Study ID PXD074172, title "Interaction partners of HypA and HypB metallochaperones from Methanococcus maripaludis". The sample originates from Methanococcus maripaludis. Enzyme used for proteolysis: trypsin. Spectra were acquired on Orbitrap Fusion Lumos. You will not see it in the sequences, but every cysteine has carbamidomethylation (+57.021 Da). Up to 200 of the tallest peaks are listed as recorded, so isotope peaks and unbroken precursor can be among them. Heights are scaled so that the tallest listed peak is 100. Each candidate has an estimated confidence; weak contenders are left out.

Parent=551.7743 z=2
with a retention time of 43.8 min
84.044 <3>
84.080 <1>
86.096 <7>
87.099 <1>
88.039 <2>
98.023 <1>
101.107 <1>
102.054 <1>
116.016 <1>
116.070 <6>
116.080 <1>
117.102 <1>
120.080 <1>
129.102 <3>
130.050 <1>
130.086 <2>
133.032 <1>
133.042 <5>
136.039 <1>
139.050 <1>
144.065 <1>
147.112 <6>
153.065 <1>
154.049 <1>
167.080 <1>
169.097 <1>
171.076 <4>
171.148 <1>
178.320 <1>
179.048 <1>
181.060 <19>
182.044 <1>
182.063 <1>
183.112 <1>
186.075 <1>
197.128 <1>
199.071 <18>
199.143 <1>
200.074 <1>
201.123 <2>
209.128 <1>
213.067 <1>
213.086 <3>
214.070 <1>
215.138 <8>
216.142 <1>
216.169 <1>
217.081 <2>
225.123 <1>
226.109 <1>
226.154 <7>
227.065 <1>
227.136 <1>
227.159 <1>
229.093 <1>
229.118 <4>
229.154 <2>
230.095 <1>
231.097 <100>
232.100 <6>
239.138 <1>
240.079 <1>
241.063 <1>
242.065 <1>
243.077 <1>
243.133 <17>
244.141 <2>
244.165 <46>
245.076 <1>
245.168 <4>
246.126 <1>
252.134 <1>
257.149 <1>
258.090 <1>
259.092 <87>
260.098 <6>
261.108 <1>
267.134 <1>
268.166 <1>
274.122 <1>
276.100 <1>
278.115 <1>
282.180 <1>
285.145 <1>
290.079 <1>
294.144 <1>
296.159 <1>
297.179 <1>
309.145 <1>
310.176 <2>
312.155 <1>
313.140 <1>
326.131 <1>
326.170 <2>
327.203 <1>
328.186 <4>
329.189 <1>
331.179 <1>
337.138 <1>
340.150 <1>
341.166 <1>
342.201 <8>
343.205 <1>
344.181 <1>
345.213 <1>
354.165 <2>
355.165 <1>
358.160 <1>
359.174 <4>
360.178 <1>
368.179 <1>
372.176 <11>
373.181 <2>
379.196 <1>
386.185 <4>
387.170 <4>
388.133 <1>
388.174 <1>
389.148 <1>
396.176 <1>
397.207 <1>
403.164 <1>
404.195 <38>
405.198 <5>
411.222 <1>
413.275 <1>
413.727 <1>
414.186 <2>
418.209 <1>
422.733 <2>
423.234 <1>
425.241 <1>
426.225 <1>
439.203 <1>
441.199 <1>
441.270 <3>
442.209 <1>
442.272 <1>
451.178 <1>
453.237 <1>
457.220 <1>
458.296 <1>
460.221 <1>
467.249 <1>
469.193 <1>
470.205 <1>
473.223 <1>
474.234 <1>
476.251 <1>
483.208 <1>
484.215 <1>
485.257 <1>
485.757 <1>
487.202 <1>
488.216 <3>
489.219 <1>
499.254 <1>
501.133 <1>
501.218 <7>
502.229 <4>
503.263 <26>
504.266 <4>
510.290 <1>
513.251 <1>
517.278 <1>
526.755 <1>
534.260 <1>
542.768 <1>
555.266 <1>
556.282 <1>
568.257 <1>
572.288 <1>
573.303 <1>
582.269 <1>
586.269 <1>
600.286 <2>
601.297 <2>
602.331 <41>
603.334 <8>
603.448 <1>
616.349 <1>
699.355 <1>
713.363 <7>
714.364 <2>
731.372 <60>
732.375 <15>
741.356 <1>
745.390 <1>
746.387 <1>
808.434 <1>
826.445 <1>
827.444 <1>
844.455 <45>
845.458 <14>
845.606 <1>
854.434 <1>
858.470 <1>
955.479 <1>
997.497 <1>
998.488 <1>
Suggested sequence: DELEIVCPK
How sure: 40%
Not ruled out: DELEVICPK (35%)
The order of two neighbouring residues is in doubt.
Peak labels, taking the likeliest candidate:
147.112 → y1
244.165 → y2
404.195 → y3
503.263 → y4
252.134 → y4(2+)
616.349 → y5
745.390 → y6
858.470 → y7
245.076 → b2
358.160 → b3
487.202 → b4
600.286 → b5
699.355 → b6
129.102 → y1-H2O
130.086 → y1-NH3
226.154 → y2-H2O
227.136 → y2-NH3
386.185 → y3-H2O
387.170 → y3-NH3
485.257 → y8-H2O(2+)
227.065 → b2-H2O
340.150 → b3-H2O
469.193 → b4-H2O
582.269 → b5-H2O
88.039 → a1
217.081 → a2
572.288 → a5
542.768 → precursor-H2O(2+)
342.201 → int. EIV
354.165 → int. ELE-H2O
372.176 → int. ELE
502.229 → int. EIVC
84.044 → E-H2O immonium
84.080 → K-NH3 immonium
86.096 → L/I immonium
101.107 → K immonium
102.054 → E immonium
133.042 → C(cam) immonium
87.099 → L/I immonium 13C
227.159 → y2-H2O 13C
245.168 → y2 13C
343.205 → int. EIV 13C
355.165 → int. ELE-H2O 13C
373.181 → int. ELE 13C
388.174 → y3-NH3 13C
405.198 → y3 13C
485.757 → y8-H2O(2+) 13C
504.266 → y4 13C
746.387 → y6 13C